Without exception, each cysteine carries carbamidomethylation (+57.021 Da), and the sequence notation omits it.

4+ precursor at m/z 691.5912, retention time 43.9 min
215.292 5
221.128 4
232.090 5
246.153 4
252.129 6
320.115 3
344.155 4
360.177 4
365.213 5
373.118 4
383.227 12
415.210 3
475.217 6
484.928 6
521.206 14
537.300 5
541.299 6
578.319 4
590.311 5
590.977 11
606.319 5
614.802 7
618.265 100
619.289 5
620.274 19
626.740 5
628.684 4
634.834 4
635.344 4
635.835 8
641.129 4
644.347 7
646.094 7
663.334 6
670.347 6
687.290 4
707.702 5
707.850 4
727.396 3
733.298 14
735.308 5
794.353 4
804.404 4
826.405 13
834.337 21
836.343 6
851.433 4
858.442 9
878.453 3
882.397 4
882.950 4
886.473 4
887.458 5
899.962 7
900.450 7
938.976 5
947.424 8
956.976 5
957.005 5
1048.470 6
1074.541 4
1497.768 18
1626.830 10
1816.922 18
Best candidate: APTLGETFRPPTQTFATITDPCDAR
Match probability: 0.90
Close rivals: n/a
Molecular formula: C120H187N33O40S; Precursor error: +0.8 ppm; Intensity explained: 53%; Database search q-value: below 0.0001
Explained peaks:
215.292 5 unknown
221.128 4 unknown
232.090 5 unknown
246.153 4 y2
252.129 6 unknown
320.115 3 unknown
344.155 4 y3-NH3
360.177 4 unknown
365.213 5 b4-H2O
373.118 4 internal-DPC
383.227 12 b4
415.210 3 unknown
475.217 6 unknown
484.928 6 unknown
521.206 14 y4
537.300 5 unknown
541.299 6 unknown
578.319 4 unknown
590.311 5 unknown
590.977 11 unknown
606.319 5 unknown
614.802 7 unknown
618.265 100 y5
619.289 5 unknown
620.274 19 unknown
626.740 5 unknown
628.684 4 unknown
634.834 4 b12++
635.344 4 unknown
635.835 8 unknown
641.129 4 unknown
644.347 7 unknown
646.094 7 unknown
663.334 6 unknown
670.347 6 b7
687.290 4 unknown
707.702 5 unknown
707.850 4 unknown
727.396 3 unknown
733.298 14 y6
735.308 5 unknown
794.353 4 unknown
804.404 4 unknown
826.405 13 unknown
834.337 21 y7
836.343 6 unknown
851.433 4 unknown
858.442 9 b16++
878.453 3 unknown
882.397 4 unknown
882.950 4 unknown
886.473 4 unknown
887.458 5 unknown
899.962 7 b17-H2O++
900.450 7 b17-NH3++
938.976 5 unknown
947.424 8 y8
956.976 5 unknown
957.005 5 unknown
1048.470 6 y9
1074.541 4 unknown
1497.768 18 b14
1626.830 10 b15-H2O
1816.922 18 b17

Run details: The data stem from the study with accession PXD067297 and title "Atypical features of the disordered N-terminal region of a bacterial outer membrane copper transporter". The sample originates from Caulobacter vibrioides NA1000. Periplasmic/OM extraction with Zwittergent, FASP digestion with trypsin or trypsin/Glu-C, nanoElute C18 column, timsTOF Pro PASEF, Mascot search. Sample details: strain: NA1000; medium: PYE. The protein sample was treated with trypsin for digestion. The experiment used timsTOF Pro as its mass spectrometer.